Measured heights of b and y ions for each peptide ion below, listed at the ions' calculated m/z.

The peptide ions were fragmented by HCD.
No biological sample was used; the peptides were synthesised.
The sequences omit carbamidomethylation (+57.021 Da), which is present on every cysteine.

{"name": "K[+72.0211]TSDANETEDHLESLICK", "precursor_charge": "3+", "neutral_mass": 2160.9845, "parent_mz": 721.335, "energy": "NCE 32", "productMz": [147.113,302.171,307.143,420.228,504.230,650.768,689.310,818.353,999.529,1413.613], "abundance": [0.29,1.00,0.03,0.06,0.16,0.18,0.17,0.04,0.02,0.09], "assignment": ["y1","b2","y2","y3","b4","b11^2","b6","b7","y8","b12"]}

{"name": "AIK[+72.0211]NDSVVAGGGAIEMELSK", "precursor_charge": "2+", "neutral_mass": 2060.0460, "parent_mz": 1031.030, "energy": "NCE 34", "productMz": [147.113,234.145,347.229,385.245,476.271,607.312,736.355,849.439,920.476,1034.519,1091.540,1162.577,1261.646,1360.714,1447.746,1562.773,1676.816], "abundance": [0.24,0.23,0.34,0.55,0.24,0.41,0.44,0.20,0.11,0.16,1.00,0.90,0.82,0.20,0.16,0.14,0.22], "assignment": ["y1","y2","y3","b3","y4","y5","y6","y7","y8","y10","y11","y12","y13","y14","y15","y16","y17"]}

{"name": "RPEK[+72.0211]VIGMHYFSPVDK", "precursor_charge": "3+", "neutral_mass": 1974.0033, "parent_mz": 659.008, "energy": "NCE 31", "productMz": [147.113,254.161,262.140,273.150,292.164,341.698,361.208,383.204,398.240,426.751,428.216,458.261,492.271,496.745,545.293,560.800,562.266,583.320,590.776,642.332,682.388,692.361,715.866,759.382,795.472,796.911,807.909,852.494,855.425,857.443,909.958,914.956,983.534,992.484,1120.593,1123.524,1180.546,1283.656,1293.630,1392.698,1430.725], "abundance": [0.89,0.11,1.00,0.01,0.07,0.04,0.09,0.05,0.06,0.17,0.02,0.48,0.03,0.39,0.31,0.77,0.06,0.13,0.06,0.57,0.29,0.27,0.44,0.48,0.09,0.01,0.12,0.29,0.54,0.17,0.01,0.06,0.73,0.10,0.17,0.01,0.04,0.01,0.01,0.01,0.01], "assignment": ["y1","b2","y2","y5^2","b4^2","b5^2","y3","b3","b6^2","b7^2","y7^2","y4","b8^2","y8^2","y5","b9^2","y9^2","b4","y10^2","b10^2","b5","y6","b11^2","b12^2","b6","y13^2","b13^2","b7","y7","b14^2","y15^2","b15^2","b8","y8","b9","y9","y10","b10","y11","y12","b11"]}

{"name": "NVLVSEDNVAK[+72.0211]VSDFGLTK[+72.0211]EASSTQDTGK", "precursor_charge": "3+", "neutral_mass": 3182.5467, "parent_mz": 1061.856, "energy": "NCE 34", "productMz": [147.113,204.134,214.119,305.182,327.203,420.209,426.271,513.303,548.267,649.315,736.347,823.379,871.416,894.416,970.484,1023.459,1041.521,1223.575,1324.623,1437.707,1494.728], "abundance": [0.27,0.27,1.00,0.41,0.98,0.32,0.20,0.11,0.23,0.32,0.49,0.66,0.12,0.75,0.27,0.64,0.18,0.42,0.52,0.12,0.21], "assignment": ["y1","y2","b2","y3","b3","y4","b4","b5","y5","y6","y7","y8","b8","y9","b9","y10","b10","y11","y12","y13","y14"]}